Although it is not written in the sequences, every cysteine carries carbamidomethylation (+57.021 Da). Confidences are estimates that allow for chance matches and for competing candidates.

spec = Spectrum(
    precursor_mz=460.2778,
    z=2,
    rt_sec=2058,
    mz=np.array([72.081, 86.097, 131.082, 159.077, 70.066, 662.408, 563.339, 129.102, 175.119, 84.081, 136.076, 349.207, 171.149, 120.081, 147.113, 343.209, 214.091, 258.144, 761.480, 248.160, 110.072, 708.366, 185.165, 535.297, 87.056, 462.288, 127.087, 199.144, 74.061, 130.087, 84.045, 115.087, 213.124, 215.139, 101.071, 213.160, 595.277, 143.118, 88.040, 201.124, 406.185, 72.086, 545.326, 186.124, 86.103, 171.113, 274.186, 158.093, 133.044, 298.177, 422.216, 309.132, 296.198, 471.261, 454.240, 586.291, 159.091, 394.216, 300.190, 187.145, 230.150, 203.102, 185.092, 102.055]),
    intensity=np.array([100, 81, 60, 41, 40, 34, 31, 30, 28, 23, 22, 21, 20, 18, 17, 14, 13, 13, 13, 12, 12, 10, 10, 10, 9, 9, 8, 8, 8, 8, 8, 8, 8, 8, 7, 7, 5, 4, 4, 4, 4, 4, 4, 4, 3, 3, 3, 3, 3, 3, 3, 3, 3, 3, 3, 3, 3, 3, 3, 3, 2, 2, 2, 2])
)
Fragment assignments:
ion	m/z
imm(V)	72.081
imm(T)	74.061
imm(K-NH3)	84.081
imm(L/I)	86.097
y1-H2O	129.102
y1-NH3	130.087
a2	131.082
int AV-CO	143.118
y1	147.113
b2	159.077
int AV	171.113
int VV-CO	171.149
int TT-H2O	185.092
int TL-CO	187.145
int VV	199.144
int VT	201.124
int TT	203.102
int TL	215.139
a3	230.150
y2	248.160
b3	258.144
int VVT	300.190
y3	349.207
y4	462.288
y5-H2O	545.326
y5	563.339
y6	662.408
y7	761.480
Shortlist:
#1 SAVVTLTTK: confident, 99%
Molecular formula: C40H74N10O14; Calculated mass: 918.5386 Da; Mass error: +2.7 ppm; Intensity explained: 66%; Cleavages seen: 7 of 8; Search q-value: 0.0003; Protein match: MIF4G domain-containing protein (DPMN_091573, A0A9D4L1U4); Residues whose order the peaks leave open: S1-A2
Apparently also in the isolation window: GGGHILPYDQPAR (3+), giving y1 175.119, b4 309.132, y3 343.209, b5 422.216, b6 535.297, y5 586.291

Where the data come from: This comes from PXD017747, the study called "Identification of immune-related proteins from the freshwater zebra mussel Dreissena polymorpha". Biological source: Dreissena polymorpha. The protein sample was treated with trypsin for digestion. Note that the instrument was Q Exactive HF.